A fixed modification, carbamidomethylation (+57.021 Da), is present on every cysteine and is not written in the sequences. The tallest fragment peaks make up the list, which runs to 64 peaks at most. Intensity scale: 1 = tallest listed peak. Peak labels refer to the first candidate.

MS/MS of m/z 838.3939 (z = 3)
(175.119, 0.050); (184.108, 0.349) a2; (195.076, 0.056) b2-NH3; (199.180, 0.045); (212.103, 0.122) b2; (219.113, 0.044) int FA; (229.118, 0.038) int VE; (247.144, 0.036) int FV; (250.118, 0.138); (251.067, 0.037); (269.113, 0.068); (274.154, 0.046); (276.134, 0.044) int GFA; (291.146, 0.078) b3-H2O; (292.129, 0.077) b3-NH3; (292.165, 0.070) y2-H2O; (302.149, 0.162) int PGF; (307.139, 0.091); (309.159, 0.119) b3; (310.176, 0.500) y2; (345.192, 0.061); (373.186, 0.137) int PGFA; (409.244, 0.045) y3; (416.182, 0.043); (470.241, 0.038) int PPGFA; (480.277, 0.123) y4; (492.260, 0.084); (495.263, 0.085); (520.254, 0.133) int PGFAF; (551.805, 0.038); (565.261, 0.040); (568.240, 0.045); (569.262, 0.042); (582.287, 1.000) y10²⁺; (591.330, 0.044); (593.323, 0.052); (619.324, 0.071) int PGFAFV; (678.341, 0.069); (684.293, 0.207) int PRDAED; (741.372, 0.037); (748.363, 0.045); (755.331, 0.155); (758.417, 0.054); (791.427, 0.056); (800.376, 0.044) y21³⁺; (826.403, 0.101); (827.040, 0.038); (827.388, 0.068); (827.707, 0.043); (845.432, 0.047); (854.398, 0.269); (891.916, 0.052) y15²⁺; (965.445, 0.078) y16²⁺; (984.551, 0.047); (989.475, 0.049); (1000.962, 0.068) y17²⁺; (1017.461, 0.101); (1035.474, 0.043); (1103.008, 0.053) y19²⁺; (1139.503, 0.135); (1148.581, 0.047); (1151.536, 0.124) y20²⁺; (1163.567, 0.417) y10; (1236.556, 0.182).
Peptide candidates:
* NPPGFAFVEFEDPRDAEDAVYK	90%
Molecular formula: C115H161N27O37
Precursor mass error: +2.1 ppm
Intensity explained: 62%
Cleavages seen: 10 of 21
Precursor neutral mass: 2512.160 Da
Order taken from the database: G4-F5, V8-D12, P13-D18, Y21-K22

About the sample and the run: Sample details: organism: Heteractis magnifica; material: tentacle tissue. Proteolytic enzyme: trypsin. Instrument = Q Exactive; fragmentation = HCD.